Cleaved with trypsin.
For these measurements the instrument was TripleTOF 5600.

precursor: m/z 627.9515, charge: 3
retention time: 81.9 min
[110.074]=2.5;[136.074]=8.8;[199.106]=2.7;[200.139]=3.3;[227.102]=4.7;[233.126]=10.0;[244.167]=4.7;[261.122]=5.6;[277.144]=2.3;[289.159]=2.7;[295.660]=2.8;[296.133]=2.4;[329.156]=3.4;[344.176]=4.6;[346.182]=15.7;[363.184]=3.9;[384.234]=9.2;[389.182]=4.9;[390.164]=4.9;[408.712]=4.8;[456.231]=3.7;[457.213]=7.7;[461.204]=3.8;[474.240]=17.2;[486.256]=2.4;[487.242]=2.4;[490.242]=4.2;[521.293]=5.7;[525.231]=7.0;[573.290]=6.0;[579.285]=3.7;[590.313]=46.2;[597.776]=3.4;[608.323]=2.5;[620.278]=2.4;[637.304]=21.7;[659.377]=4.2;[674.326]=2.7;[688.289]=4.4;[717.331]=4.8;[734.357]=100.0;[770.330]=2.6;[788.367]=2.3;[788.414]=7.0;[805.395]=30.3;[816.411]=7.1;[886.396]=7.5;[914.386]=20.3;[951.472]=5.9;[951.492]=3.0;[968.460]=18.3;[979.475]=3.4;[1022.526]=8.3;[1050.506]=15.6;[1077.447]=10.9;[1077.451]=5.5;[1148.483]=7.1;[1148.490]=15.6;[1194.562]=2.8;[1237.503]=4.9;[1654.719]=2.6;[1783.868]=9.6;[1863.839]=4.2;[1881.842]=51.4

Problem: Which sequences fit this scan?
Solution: NIRHS(ph)PEYAPYQGGGR
How sure: 0.99

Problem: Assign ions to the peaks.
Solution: 110.074 is imm. H | 136.074 is imm. Y | 199.106 is internal-PE-CO | 200.139 is a(2) | 227.102 is internal-PE | 233.126 is internal-PY-CO | 261.122 is internal-PY | 289.159 is y(3) | 295.660 is b(5)-H3PO4^2 | 329.156 is y(4)-NH3 | 346.182 is y(4) | 384.234 is b(3) | 389.182 is internal-PYQ | 390.164 is internal-PEY | 408.712 is b(7)-H3PO4^2 | 457.213 is y(5)-NH3 | 461.204 is internal-PEYA | 474.240 is y(5) | 490.242 is b(8)-H3PO4^2 | 521.293 is b(4) | 590.313 is b(5)-H3PO4 | 597.776 is y(11)^2 | 620.278 is y(6)-NH3 | 637.304 is y(6) | 688.289 is b(5) | 717.331 is y(7)-NH3 | 734.357 is y(7) | 788.367 is y(8)-NH3 | 805.395 is y(8) | 816.411 is b(7)-H3PO4 | 886.396 is a(7) | 914.386 is b(7) | 968.460 is y(9) | 979.475 is b(8)-H3PO4 | 1050.506 is b(9)-H3PO4 | 1077.451 is b(8) | 1148.490 is b(9) | 1194.562 is y(11) | 1654.719 is y(14) | 1881.842 is precursor

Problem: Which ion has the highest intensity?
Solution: What appears at m/z 734.357 is y(7), namely the last 7 residues (PYQGGGR), charge 1+.

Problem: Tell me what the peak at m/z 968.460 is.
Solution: At m/z 968.460 the ion is y(9), which denotes the last 9 residues (YAPYQGGGR), charge 1+.

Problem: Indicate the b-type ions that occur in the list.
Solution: b3, b4, b5, b7, b8 and b9.